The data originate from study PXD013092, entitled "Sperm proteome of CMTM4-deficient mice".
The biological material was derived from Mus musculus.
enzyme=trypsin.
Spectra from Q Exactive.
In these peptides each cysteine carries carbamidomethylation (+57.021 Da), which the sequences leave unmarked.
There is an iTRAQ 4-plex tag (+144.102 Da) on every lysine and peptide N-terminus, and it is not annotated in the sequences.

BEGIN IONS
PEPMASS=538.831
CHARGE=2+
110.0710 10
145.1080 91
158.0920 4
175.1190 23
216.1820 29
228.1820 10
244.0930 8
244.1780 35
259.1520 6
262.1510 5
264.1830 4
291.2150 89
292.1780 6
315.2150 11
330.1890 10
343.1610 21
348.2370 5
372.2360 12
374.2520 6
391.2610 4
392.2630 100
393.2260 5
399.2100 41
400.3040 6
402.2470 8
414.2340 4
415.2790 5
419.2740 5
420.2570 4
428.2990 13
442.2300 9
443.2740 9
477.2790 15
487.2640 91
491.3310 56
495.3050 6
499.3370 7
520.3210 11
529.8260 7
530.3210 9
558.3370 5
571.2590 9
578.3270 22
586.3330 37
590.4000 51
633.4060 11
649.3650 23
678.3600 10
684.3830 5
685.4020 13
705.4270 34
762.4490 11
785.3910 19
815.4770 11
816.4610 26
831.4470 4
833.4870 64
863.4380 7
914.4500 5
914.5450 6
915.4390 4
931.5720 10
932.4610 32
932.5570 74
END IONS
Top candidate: VQDVVTK (very strong, 99%)
Calculated mass: 1075.6481 Da | Matched intensity: 62% | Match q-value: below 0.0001 | Source protein: Heat shock protein 75 kDa, mitochondrial (Trap1, Q9CQN1) | Residues: 272-278 | Organism: Mus musculus | Order not shown by the fragments: none
Identified fragments:
291.2150: y(1)
392.2630: y(2)
491.3310: y(3)
590.4000: y(4)
705.4270: y(5)
833.4870: y(6)
244.1780: b(1)
372.2360: b(2)
487.2640: b(3)
586.3330: b(4)
685.4020: b(5)
374.2520: y(2)-H2O
815.4770: y(6)-H2O
816.4610: y(6)-NH3
216.1820: a(1)
558.3370: a(4)
529.8260: precursor-H2O^2
530.3210: precursor-NH3^2
244.0930: QD internal
343.1610: QDV internal
442.2300: QDVV internal
145.1080: intact tag